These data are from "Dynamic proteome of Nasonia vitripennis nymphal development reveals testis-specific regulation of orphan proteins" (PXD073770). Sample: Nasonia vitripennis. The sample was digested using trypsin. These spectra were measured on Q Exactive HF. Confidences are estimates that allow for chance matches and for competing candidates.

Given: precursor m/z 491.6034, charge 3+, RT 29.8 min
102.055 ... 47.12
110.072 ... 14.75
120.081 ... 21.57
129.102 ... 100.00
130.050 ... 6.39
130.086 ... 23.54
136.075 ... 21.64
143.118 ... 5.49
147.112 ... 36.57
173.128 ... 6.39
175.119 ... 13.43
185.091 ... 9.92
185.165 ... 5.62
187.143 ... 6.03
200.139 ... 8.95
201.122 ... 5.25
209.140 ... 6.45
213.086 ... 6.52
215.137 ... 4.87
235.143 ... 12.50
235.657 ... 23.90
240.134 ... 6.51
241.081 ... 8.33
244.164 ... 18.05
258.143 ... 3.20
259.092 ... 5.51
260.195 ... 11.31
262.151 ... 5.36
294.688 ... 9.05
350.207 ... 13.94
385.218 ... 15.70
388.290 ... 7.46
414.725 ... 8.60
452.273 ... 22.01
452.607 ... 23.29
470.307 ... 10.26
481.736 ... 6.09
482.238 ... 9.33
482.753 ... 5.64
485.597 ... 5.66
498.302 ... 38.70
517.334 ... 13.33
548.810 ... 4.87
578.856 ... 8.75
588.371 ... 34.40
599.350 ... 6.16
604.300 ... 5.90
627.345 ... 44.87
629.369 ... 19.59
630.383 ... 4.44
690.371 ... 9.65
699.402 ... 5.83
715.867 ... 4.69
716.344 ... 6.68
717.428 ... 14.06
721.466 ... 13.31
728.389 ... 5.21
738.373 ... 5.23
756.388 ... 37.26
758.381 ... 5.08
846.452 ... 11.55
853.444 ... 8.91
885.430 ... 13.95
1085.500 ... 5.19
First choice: VREIEEEAEKLK - 99%
PTMs: none
Formula: C63H109N17O23
Precursor error: +0.1 ppm
Matched intensity: 61%
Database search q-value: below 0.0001
Neutral mass: 1471.788 Da
Order taken from the database: V1-E3
Interpreted peaks:
102.055	imm. E
120.081	b2-NH3++
129.102	y1-H2O+
130.086	y1-NH3+
147.112	y1+
240.134	int(EK-H2O)
241.081	int(EE-H2O)
258.143	int(EK)
259.092	int(EE)
260.195	y2+
294.688	y5++
350.207	y6-H2O++
385.218	b3+
388.290	y3+
414.725	y7-H2O++
470.307	a4+
485.597	precursor-H2O+++
498.302	b4+
517.334	y4+
588.371	y5+
599.350	a5+
627.345	b5+
699.402	y6-H2O+
728.389	a6+
738.373	b6-H2O+
756.388	b6+
846.452	y7+
885.430	b7+
1085.500	b9+